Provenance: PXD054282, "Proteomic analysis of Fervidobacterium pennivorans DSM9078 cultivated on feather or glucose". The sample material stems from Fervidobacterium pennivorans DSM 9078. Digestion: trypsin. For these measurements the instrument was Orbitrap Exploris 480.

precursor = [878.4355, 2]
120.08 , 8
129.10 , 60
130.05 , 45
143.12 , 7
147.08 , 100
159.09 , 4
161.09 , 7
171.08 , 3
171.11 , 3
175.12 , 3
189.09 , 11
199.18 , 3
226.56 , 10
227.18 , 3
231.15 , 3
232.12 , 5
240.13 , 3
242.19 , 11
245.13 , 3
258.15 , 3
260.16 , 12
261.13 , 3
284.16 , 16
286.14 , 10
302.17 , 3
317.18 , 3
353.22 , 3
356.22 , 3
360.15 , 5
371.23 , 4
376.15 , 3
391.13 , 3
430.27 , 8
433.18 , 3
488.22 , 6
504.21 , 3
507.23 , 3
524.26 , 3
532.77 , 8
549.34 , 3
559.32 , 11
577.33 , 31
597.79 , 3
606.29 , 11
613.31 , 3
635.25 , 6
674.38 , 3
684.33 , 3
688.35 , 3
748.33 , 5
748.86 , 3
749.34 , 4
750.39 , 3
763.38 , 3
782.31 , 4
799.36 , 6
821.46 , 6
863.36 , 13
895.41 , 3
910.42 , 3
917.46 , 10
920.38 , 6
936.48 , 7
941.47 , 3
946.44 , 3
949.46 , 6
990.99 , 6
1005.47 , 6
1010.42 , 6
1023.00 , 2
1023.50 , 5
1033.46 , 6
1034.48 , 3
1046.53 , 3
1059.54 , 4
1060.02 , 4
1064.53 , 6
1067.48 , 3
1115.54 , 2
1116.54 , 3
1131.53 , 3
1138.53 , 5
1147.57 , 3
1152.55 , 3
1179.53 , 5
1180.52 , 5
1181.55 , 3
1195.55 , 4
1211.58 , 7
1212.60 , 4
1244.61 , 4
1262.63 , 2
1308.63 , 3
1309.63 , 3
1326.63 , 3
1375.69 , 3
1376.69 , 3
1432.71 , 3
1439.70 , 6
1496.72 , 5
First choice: TSIKFPFDQM[Oxidation]LDGIQ
Probability: 0.99
Molecular formula: C79H122N18O25S
Matched intensity: 60%
Cleavages seen: 12 of 14
From protein: ABC-type dipeptide transport system, periplasmic component (Ferpe_1462, H9UDD8)
Location: 577-591
Protein's organism: Fervidobacterium pennivorans
Measured neutral mass: 1754.856 Da
Specificity: one end was not made by the enzyme
Residues whose order the peaks leave open: T1-S2, L11-D12
Fragment ions:
  120.08 immonium F
  130.05 y1-NH3
  143.12 GI-CO internal
  147.08 y1
  161.09 a2
  171.08 b2-H2O
  171.11 GI internal
  189.09 b2
  242.19 IK internal
  245.13 FP internal
  260.16 y2
  261.13 M[Oxidation]L internal
  284.16 b3-H2O
  286.14 LDG internal
  302.17 b3
  317.18 y3
  360.15 PFD internal
  376.15 M[Oxidation]LD internal
  391.13 DQM[Oxidation] internal
  430.27 b4
  433.18 M[Oxidation]LDG internal
  488.22 PFDQ internal
  504.21 DQM[Oxidation]L internal
  507.23 FPFD internal
  524.26 b9-NH3²⁺
  532.77 b9²⁺
  549.34 a5
  559.32 b5-H2O
  577.33 b5
  606.29 b10²⁺
  635.25 PFDQM[Oxidation] internal
  674.38 b6
  748.86 b13²⁺
  821.46 b7
  936.48 b8
  1046.53 b9-H2O
  1064.53 b9
  1115.54 y10-CH4SO
  1116.54 y10-CH4SO iso1
  1147.57 b10-CH4SO
  1179.53 y10
  1211.58 b10
  1375.69 b12-CH4SO
  1376.69 b12-CH4SO iso1
  1432.71 b13-CH4SO
  1439.70 b12
  1496.72 b13